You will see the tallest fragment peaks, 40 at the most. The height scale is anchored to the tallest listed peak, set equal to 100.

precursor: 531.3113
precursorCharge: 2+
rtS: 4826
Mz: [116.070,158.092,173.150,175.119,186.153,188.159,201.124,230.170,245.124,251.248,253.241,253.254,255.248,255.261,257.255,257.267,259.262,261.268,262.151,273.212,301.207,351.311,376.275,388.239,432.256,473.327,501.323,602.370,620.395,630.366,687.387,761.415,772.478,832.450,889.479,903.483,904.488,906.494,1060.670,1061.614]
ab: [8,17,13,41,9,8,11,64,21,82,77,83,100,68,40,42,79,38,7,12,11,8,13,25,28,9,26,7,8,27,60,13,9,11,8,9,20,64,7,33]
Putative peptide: (tmt)-ASLEGLSR
Confidence in the match: 0.99
Modifications: a TMT 6/10/11-plex tag on the N-terminus | Calculated monoisotopic mass: 1060.6080 Da | Mass error: +0.1 ppm | Matched intensity: 33% | Cleavages seen: 7 of 7 | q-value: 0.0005 | Taxon: Mytilus galloprovincialis | Neutral mass: 1060.608 Da | Residues whose order the peaks leave open: none
Explained peaks: 158.09 = y1-NH3, 175.12 = y1, 230.17 = intact tag, 245.12 = y2-NH3, 262.15 = y2, 273.21 = a1, 301.21 = b1, 388.24 = b2, 432.26 = y4, 473.33 = a3, 501.32 = b3, 602.37 = a4, 630.37 = b4, 687.39 = b5, 761.42 = y7, 1061.61 = prec

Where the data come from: Taxonomy: Mytilus galloprovincialis. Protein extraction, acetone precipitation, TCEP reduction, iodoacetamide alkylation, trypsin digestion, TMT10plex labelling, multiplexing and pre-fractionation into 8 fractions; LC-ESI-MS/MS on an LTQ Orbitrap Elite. The sample: material: oocytes; multiplexed conditions: seawater control, DMSO 1.5 M, ethylene glycol 1.5 M, each cryoprotectant with flash freezing or monitored slow freezing; fraction: 4. The digest was prepared with trypsin. The mass spectrometer used for acquisition was LTQ Orbitrap Elite.